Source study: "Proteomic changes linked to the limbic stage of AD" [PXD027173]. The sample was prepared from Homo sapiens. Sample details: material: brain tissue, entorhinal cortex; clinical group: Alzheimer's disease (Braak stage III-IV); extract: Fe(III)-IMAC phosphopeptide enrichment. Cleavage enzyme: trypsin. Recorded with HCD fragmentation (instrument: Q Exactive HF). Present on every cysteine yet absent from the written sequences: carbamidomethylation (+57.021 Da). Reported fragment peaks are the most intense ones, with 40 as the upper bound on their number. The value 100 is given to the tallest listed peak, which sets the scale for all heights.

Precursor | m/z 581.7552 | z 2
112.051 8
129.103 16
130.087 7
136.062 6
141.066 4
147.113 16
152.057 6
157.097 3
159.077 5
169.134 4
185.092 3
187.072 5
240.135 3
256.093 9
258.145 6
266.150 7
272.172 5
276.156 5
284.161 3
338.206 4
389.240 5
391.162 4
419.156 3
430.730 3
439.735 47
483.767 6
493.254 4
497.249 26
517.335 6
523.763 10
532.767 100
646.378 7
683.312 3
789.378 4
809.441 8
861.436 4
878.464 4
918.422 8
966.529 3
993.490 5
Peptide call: ADS[Phospho]YEKLEK - 99%
Formula: C47H76N11O21P
Monoisotopic mass: 1161.4955 Da
Share of listed intensity explained: 76%
Bond coverage: 7 of 8
Organism: Homo sapiens
Order not shown by the fragments: A1-D2
Annotated peaks: 147.113 (y1), 276.156 (y2), 389.240 (y3), 517.335 (y4), 646.378 (y5), 809.441 (y6), 187.072 (b2), 129.103 (y1-H2O), 130.087 (y1-NH3), 258.145 (y2-H2O), 878.464 (y7-H3PO4), 439.735 (y7-H3PO4 2+), 993.490 (y8-H3PO4), 497.249 (y8-H3PO4 2+), 256.093 (b3-H3PO4), 419.156 (b4-H3PO4), 789.378 (b7-H3PO4), 918.422 (b8-H3PO4), 159.077 (a2), 532.767 (precursor-H3PO4 2+)